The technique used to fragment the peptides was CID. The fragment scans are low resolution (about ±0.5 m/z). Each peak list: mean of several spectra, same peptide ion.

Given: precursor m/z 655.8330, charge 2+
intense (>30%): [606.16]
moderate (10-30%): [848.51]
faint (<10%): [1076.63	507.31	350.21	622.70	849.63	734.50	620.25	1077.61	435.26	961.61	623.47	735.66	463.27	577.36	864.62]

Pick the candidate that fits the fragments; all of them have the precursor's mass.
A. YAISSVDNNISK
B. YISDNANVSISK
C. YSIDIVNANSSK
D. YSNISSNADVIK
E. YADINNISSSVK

E, which is YADINNISSSVK.

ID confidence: 99%
What each peak is: 350.21 -> b3 | 435.26 -> a4 | 463.27 -> b4 | 507.31 -> y5 | 577.36 -> b5 | 734.50 -> y7 | 735.66 -> y7 isotope | 848.51 -> y8 | 849.63 -> y8 isotope | 961.61 -> y9 | 1076.63 -> y10 | 1077.61 -> y10 isotope